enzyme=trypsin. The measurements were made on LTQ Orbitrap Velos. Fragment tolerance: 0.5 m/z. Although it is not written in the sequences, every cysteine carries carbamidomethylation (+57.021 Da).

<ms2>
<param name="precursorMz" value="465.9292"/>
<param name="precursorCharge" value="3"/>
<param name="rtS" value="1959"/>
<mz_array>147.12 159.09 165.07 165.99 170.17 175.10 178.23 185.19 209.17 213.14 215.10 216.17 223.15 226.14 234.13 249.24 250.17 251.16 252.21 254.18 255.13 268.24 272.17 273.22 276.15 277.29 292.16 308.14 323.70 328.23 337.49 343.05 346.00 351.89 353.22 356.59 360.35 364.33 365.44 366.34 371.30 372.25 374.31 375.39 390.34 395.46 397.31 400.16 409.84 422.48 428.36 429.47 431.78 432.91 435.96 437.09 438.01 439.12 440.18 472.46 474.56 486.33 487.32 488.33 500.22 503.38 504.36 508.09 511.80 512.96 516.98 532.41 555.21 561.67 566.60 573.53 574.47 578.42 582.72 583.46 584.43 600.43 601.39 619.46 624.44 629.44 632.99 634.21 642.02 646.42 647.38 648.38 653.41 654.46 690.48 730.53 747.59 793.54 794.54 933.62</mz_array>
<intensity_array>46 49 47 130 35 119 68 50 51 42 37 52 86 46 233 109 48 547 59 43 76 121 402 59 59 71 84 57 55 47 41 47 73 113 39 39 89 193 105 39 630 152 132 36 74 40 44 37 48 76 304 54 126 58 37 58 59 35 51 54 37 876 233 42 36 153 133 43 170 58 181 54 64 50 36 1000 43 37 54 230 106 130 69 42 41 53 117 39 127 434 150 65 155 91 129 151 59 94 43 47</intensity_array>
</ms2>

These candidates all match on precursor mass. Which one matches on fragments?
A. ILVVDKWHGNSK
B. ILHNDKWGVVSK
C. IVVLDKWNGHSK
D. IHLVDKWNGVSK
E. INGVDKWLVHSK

Candidate D: IHLVDKWNGVSK. b and y ions with a match: 6 for A, 8 for B, 10 for C, 17 for D and 8 for E.

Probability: 0.99
Ions assigned: 147.12 [y1 +K], 234.13 [y2 +S], 390.34 [y4 +GV], 690.48 [y6 +WN], 933.62 [y8 +DK], 516.98 [y9++ +V], 573.53 [y10++ +L], 642.02 [y11++ +H], 428.36 [y11+++], 251.16 [b2 +IH], 364.33 [b3 +L], 578.42 [b5 +VD], 486.33 [y5-H2O], 632.99 [y11-H2O++], 223.15 [a2], 159.09 [immonium W], 487.32 [y5-H2O M+1]